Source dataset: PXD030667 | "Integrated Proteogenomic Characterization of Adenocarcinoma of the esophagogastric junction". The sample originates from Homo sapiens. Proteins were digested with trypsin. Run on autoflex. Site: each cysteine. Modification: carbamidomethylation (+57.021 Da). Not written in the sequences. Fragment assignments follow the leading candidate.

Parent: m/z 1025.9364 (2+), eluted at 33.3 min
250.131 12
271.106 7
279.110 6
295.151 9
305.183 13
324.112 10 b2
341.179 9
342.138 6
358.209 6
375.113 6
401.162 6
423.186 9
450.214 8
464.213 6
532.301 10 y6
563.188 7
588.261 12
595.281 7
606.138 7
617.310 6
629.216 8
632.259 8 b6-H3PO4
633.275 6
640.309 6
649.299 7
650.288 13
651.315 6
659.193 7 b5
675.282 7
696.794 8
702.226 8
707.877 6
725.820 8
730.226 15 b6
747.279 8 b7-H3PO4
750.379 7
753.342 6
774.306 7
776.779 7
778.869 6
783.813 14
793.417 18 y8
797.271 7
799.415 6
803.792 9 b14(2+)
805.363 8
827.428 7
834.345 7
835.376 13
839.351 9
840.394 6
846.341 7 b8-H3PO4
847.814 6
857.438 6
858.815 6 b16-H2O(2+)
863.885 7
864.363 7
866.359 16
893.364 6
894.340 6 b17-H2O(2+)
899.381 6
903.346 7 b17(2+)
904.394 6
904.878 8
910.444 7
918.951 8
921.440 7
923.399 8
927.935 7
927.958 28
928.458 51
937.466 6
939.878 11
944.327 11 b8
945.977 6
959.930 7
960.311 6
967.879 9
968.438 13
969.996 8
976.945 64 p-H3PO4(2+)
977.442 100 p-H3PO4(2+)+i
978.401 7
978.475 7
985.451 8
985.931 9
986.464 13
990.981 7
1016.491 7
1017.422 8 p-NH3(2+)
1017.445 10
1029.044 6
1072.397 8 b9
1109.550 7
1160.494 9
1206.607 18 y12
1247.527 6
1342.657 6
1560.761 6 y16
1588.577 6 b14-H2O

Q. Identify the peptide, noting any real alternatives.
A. RS(ph)S(ph)PAADVQGENFSGAAVK [99%]

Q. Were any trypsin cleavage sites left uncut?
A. Count: 1. Location: after R1.

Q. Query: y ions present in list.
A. y6, y8, y12 and y16.

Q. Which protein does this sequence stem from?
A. Isoform 3 of Leukocyte immunoglobulin-like receptor subfamily B member 4 (LILRB4, Q8NHJ6-3), residues 317 to 335.

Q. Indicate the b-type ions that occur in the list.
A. b2, b5, b6, b8, b9, b14 and b17.